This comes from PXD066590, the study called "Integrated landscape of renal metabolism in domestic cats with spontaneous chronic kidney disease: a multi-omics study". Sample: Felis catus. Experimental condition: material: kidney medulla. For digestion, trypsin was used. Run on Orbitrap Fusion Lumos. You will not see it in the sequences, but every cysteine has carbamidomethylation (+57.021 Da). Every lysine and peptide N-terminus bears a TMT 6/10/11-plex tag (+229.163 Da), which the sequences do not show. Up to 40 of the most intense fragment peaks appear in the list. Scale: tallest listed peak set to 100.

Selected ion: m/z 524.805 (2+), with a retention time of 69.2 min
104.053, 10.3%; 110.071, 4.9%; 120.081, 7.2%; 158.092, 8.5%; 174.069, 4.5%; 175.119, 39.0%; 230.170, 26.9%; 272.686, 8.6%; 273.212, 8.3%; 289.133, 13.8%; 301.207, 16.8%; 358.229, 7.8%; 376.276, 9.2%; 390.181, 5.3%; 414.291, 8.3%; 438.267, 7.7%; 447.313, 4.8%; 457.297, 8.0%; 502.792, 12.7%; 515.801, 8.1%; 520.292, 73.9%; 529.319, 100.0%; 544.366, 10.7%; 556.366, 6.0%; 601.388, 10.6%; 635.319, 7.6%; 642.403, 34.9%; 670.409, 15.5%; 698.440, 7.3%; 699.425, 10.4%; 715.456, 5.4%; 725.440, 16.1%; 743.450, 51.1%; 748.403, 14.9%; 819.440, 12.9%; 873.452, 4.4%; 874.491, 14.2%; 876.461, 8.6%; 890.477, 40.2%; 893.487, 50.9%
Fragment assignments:
104.053 imm. M
158.092 y1-NH3
175.119 y1
230.170 intact tag
273.212 a1
289.133 y2-NH3
301.207 b1
390.181 y3-NH3
414.291 b2
515.801 p-H2O^2
520.292 y4
529.319 b3
635.319 y5
642.403 b4
715.456 a5
725.440 b5-H2O
743.450 b5
748.403 y6
874.491 b6
ID: ALDLTMR
Match confidence: 0.99
Elemental formula: C42[13C]4H82N11[15N]O13S
Matched intensity: 65%
Cleavages seen: 6 of 6
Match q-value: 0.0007
From protein: Cytochrome b-c1 complex subunit 7 (UQCRB, A0ABI7YQP3)
Protein positions: 66-72
Taxon: Felis catus